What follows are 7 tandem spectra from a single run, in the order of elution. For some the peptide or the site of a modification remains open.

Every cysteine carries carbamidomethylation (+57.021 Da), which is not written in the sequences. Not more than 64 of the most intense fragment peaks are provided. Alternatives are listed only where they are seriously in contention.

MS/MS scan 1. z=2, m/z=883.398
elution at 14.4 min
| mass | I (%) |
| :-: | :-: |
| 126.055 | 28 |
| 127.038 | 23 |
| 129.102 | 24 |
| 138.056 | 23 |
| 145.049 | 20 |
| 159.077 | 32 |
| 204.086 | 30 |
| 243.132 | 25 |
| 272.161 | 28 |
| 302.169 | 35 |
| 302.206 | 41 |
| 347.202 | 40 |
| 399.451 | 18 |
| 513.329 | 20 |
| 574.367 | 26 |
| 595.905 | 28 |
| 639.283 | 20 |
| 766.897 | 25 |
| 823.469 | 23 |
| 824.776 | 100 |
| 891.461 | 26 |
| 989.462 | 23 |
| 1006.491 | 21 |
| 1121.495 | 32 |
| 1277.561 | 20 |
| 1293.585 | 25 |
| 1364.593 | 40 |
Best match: SALENEDDSDDKVATR via the M+1 peak (confidence 99%)
Backbone bonds with an ion: 8 of 15
Ion assignments: 347.202 is y3; 574.367 is y5; 891.461 is y8; 1006.491 is y9; 1121.495 is y10; 1364.593 is y12; 159.077 is b2; 272.161 is b3; 989.462 is y9-NH3

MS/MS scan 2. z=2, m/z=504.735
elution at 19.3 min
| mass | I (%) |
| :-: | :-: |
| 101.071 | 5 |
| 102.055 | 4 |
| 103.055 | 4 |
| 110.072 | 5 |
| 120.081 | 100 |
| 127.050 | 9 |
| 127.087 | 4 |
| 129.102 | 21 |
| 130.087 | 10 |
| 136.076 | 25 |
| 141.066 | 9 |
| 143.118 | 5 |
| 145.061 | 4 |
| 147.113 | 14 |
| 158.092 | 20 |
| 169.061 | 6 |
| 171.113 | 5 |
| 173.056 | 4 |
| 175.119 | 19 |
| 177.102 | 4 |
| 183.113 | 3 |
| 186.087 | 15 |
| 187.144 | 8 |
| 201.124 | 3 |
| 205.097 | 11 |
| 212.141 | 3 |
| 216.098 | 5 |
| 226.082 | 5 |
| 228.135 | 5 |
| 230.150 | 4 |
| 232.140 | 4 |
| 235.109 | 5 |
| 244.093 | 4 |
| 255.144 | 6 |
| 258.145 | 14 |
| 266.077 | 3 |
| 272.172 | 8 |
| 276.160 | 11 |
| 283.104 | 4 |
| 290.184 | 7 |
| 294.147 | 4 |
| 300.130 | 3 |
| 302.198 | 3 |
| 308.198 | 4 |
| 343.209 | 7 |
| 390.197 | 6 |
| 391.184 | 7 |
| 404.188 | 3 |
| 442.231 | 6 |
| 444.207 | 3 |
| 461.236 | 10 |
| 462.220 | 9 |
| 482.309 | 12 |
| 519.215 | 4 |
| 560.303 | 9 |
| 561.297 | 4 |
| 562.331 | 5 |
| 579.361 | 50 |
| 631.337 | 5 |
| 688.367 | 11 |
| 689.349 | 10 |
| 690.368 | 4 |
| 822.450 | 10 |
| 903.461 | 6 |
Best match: GDFGAVAN(deam)EK (confidence 55%)
Ion assignments: 147.113 is y1; 276.160 is y2; 391.184 is y3; 462.220 is y4; 561.297 is y5; 689.349 is y7; 173.056 is b2; 129.102 is y1-H2O; 130.087 is y1-NH3; 258.145 is y2-H2O; 444.207 is y4-H2O; 145.061 is a2; 228.135 is internal-GAV; 102.055 is imm E; 120.081 is imm F

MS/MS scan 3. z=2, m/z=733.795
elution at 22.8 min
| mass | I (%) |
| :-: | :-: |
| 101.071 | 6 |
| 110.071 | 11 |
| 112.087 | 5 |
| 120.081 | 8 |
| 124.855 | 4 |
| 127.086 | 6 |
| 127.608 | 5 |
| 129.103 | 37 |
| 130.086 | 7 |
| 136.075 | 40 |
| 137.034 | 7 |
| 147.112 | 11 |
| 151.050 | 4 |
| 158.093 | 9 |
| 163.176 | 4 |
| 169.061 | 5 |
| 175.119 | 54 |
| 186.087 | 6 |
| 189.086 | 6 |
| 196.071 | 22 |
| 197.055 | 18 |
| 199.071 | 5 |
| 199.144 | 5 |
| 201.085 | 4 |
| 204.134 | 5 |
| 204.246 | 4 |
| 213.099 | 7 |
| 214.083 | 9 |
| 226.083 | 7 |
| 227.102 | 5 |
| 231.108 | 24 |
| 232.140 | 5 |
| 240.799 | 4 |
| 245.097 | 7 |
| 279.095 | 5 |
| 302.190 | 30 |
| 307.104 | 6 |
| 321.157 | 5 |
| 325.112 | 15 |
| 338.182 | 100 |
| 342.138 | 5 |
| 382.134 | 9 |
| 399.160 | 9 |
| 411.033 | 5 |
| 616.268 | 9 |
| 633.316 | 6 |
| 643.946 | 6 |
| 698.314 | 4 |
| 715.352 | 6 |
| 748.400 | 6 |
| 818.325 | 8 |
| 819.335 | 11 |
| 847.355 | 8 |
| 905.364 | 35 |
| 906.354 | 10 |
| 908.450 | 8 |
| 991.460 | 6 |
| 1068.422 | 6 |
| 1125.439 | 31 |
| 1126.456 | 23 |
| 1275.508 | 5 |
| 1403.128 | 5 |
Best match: (ac)-NGQGYSSDYDYR (confidence 40%)
Ion assignments: 175.119 is y1; 338.182 is y2; 616.268 is y4; 818.325 is y6; 905.364 is y7; 1068.422 is y8; 1125.439 is y9; 214.083 is b2; 342.138 is b3; 399.160 is b4; 158.093 is y1-NH3; 321.157 is y2-NH3; 196.071 is b2-H2O; 197.055 is b2-NH3; 325.112 is b3-NH3; 382.134 is b4-NH3; 186.087 is a2; 279.095 is internal-DY; 101.071 is imm Q; 112.087 is imm R-NH3; 136.075 is imm Y

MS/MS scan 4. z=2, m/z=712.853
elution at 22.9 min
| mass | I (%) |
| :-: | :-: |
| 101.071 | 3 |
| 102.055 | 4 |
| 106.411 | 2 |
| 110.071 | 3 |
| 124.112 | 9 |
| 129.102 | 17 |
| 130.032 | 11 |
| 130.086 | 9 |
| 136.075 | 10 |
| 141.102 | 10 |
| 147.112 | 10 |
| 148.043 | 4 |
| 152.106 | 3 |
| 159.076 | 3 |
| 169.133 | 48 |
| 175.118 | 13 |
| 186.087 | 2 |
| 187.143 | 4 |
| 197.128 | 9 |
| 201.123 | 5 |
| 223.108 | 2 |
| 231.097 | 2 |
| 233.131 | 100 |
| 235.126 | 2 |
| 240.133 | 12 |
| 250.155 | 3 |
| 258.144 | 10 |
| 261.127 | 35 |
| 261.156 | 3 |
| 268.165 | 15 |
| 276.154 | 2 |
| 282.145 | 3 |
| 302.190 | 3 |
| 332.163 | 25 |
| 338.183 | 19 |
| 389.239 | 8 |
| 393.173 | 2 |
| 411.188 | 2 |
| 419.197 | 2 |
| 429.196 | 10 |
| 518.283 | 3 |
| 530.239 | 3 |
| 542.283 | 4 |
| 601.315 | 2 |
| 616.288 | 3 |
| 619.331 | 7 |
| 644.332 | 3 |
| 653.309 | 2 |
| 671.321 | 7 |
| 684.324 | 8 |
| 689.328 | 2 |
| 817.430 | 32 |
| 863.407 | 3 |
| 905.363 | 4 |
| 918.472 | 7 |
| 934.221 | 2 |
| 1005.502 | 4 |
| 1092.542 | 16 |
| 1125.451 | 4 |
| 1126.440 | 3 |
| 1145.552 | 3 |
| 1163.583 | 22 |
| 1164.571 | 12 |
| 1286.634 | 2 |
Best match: M(ox)IASSTPTTELEK via the M+1 peak (confidence 99%)
Backbone bonds with an ion: 10 of 12
Ion assignments: 147.112 is y1; 276.154 is y2; 389.239 is y3; 518.283 is y4; 619.331 is y5; 817.430 is y7; 918.472 is y8; 1005.502 is y9; 1092.542 is y10; 1163.583 is y11; 261.127 is b2; 332.163 is b3; 419.197 is b4; 129.102 is y1-H2O; 130.086 is y1-NH3; 258.144 is y2-H2O; 601.315 is y5-H2O; 1145.552 is y11-H2O; 197.128 is b2-CH4SO; 268.165 is b3-CH4SO; 233.131 is a2; 159.076 is internal-AS; 231.097 is internal-TE; 429.196 is internal-PTTE; 542.283 is internal-PTTEL; 671.321 is internal-PTTELE; 102.055 is imm E

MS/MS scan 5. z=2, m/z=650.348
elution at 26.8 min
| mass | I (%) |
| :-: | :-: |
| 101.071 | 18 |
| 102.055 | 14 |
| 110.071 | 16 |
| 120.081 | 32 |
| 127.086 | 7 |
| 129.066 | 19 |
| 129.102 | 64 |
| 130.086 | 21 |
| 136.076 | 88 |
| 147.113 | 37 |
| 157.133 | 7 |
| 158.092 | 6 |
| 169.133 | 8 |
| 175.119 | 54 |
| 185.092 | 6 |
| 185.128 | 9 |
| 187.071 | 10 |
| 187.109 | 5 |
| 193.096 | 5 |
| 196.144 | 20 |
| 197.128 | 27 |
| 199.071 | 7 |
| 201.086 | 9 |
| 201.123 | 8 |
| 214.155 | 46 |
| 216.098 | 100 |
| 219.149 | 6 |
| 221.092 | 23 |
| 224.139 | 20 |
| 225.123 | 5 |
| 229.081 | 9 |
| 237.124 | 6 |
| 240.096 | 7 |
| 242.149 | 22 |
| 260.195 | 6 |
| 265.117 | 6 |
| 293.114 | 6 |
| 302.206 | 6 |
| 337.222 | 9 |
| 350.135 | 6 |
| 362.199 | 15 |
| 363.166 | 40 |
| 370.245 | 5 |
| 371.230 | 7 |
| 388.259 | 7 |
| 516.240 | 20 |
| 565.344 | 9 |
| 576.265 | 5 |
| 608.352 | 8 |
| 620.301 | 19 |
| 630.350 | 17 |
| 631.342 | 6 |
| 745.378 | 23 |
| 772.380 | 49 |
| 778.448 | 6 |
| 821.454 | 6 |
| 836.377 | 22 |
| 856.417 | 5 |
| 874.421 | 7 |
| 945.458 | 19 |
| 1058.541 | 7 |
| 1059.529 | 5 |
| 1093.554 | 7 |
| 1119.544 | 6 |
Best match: QLLAEN(deam)GGQQIK (confidence 98%)
Backbone bonds with an ion: 8 of 11
Ion assignments: 147.113 is y1; 260.195 is y2; 388.259 is y3; 630.350 is y6; 745.378 is y7; 874.421 is y8; 945.458 is y9; 1058.541 is y10; 242.149 is b2; 129.102 is y1-H2O; 130.086 is y1-NH3; 370.245 is y3-H2O; 371.230 is y3-NH3; 856.417 is y8-H2O; 224.139 is b2-H2O; 225.123 is b2-NH3; 337.222 is b3-H2O; 101.071 is a1; 214.155 is a2; 102.055 is imm E

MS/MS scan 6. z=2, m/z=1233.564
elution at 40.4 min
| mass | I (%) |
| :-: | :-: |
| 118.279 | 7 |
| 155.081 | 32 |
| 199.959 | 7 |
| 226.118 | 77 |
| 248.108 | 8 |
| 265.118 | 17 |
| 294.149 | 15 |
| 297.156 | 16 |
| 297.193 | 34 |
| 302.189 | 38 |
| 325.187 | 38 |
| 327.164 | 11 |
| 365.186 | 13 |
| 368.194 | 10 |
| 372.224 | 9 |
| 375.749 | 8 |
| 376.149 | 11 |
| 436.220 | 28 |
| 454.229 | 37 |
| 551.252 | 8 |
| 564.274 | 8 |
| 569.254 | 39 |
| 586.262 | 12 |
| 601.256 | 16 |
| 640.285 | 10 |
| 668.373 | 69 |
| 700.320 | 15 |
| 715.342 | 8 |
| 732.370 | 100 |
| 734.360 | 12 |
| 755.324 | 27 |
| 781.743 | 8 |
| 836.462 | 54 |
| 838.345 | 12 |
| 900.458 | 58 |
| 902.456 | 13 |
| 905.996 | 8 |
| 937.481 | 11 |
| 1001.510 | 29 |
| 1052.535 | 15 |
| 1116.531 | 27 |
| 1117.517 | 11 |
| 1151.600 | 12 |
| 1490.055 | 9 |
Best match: EYTPGAVEDADTVDTPAPAQAAM(ox)K via the M+2 peak (confidence 90%)
Backbone bonds with an ion: 8 of 23
Ion assignments: 294.149 is y2; 365.186 is y3; 436.220 is y4; 564.274 is y5; 732.370 is y7; 900.458 is y9; 1001.510 is y10; 1116.531 is y11; 372.224 is y4-CH4SO; 668.373 is y7-CH4SO; 715.342 is y7-NH3; 836.462 is y9-CH4SO; 1052.535 is y11-CH4SO; 1151.600 is y12-CH4SO; 376.149 is b3-H2O; 601.256 is b6-H2O; 700.320 is b7-H2O; 265.118 is a2; 226.118 is internal-PGA; 297.156 is internal-PAQ; 325.187 is internal-PGAV; 327.164 is internal-TPGA; 368.194 is internal-APAQ; 454.229 is internal-PGAVE; 569.254 is internal-PGAVED; 586.262 is internal-PAQAAM(ox)

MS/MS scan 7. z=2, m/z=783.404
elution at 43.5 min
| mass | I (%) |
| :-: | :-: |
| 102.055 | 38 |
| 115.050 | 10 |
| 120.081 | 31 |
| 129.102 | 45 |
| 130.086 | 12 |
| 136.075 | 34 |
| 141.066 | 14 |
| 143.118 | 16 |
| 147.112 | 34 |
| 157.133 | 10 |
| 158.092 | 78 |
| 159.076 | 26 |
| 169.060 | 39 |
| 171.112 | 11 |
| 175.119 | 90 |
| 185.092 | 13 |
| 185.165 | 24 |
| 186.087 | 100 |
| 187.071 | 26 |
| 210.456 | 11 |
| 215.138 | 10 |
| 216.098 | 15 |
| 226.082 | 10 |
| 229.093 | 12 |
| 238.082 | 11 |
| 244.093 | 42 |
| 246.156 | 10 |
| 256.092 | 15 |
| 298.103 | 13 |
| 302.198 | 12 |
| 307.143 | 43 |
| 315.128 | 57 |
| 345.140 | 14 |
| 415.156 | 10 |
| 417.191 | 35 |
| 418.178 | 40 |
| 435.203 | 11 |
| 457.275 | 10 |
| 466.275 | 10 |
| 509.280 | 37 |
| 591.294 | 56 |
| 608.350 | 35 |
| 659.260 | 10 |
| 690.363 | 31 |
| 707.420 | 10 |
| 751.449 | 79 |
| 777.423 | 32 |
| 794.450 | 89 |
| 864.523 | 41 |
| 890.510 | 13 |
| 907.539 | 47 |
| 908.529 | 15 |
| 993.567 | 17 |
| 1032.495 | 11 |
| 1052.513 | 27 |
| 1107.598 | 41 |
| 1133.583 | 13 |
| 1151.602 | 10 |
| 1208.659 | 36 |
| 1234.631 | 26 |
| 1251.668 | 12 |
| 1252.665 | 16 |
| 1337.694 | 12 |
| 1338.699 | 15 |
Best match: NAETNEISVVYK(carb)R (confidence 85%)
Backbone bonds with an ion: 8 of 12
Ion assignments: 175.119 is y1; 509.280 is y3; 608.350 is y4; 707.420 is y5; 794.450 is y6; 907.539 is y7; 1251.668 is y10; 186.087 is b2; 315.128 is b3; 659.260 is b6; 777.423 is y6-NH3; 890.510 is y7-NH3; 1133.583 is y9-NH3; 1234.631 is y10-NH3; 169.060 is b2-NH3; 298.103 is b3-NH3; 158.092 is a2; 216.098 is internal-TN; 226.082 is internal-NE-H2O; 244.093 is internal-NE; 345.140 is internal-ETN; 102.055 is imm E; 136.075 is imm Y; 1252.665 is y10 13C

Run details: This one is from Phaeodactylum tricornutum. The peptides result from digestion with trypsin. Precursors were fragmented using HCD; instrument: Q Exactive HF.